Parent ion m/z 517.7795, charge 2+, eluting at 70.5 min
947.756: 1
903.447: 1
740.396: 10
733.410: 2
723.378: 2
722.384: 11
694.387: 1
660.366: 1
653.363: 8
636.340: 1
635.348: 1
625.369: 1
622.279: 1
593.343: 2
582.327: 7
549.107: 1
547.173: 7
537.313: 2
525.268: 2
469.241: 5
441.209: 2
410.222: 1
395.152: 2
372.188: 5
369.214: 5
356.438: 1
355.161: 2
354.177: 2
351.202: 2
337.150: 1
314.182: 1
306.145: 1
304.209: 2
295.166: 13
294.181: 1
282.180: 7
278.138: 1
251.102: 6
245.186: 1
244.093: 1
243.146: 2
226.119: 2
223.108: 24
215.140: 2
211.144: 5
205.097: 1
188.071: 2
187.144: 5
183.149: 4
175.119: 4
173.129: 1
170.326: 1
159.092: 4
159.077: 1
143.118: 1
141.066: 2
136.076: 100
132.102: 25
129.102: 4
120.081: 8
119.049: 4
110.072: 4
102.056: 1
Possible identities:
1) KNEPLASYL (confidence 0.99)
Theoretical neutral mass: 1033.5444 Da
Precursor error: +0.0 ppm
Matched intensity: 76%
Bond coverage: 7 of 8
Protein: Integrin alpha-1 (ITGA1, P56199)
Organism: Homo sapiens
Measured neutral mass: 1033.544 Da
Peptide ends: one end was not made by the enzyme
Order not shown by the fragments: K1-N2
Marked peaks: 132.102 is y1 +L | 295.166 is y2 +Y | 243.146 is b2 +KN | 372.188 is b3 +E | 469.241 is b4 +P | 582.327 is b5 +L | 653.363 is b6 +A | 740.396 is b7 +S | 226.119 is b2-NH3 | 354.177 is b3-H2O | 355.161 is b3-NH3 | 635.348 is b6-H2O | 636.340 is b6-NH3 | 722.384 is b7-H2O | 625.369 is a6 | 141.066 is AS-H2O internal | 159.077 is AS internal | 183.149 is PL-CO internal | 211.144 is PL internal | 223.108 is SY-CO internal | 244.093 is NE internal | 251.102 is SY internal | 282.180 is PLA internal | 369.214 is PLAS internal | 102.056 is imm. E | 136.076 is imm. Y

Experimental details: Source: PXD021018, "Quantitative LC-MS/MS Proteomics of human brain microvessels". In terms of species, the sample is from Homo sapiens. The digestion used trypsin. Fragmentation: HCD; instrument: Q Exactive HF.